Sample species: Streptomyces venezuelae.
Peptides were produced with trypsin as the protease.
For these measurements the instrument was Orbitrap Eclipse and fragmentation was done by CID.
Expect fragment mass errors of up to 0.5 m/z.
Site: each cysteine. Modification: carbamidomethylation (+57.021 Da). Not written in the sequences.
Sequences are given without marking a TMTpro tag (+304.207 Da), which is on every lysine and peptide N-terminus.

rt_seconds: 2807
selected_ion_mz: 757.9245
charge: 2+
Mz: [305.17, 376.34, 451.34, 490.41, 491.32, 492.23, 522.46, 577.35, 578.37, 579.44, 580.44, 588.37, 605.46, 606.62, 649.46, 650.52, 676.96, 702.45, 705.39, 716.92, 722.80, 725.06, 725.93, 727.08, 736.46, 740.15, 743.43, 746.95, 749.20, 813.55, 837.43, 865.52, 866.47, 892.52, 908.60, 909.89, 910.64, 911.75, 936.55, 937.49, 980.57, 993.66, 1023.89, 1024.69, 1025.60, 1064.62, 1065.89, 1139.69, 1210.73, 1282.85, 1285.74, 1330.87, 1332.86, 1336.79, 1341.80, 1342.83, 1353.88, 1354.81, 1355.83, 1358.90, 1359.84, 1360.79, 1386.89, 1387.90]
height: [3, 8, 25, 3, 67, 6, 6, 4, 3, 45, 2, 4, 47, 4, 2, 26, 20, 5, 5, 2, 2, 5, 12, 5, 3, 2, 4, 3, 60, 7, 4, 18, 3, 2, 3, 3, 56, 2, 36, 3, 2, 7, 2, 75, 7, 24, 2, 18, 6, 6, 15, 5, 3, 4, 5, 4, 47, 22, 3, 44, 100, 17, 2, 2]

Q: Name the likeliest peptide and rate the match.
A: ADNPYAGAK - near certain

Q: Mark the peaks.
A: 1024.69 -> y7, 491.32 -> b2, 749.20 -> parent-H2O++, 910.64 -> y6, 605.46 -> b3, 579.44 -> y3, 936.55 -> b6, 650.52 -> y4, 451.34 -> y1, 1064.62 -> b8, 865.52 -> b5, 1139.69 -> y8, 376.34 -> b1, 993.66 -> b7, 813.55 -> y5, 1025.60 -> y7 M+1, 522.46 -> y2, 492.23 -> b2 M+1, 702.45 -> b4, 588.37 -> b3-NH3, 606.62 -> b3 M+1, 577.35 -> a3, 908.60 -> a6, 937.49 -> b6 M+1, 866.47 -> b5 M+1, 911.75 -> y6 M+1, 580.44 -> y3 M+1

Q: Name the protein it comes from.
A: Glucanase (DEJ46_05265, A0A5P2AQL2), residues 169 to 177.

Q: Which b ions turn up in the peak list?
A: b1, b2, b3, b4, b5, b6, b7 and b8.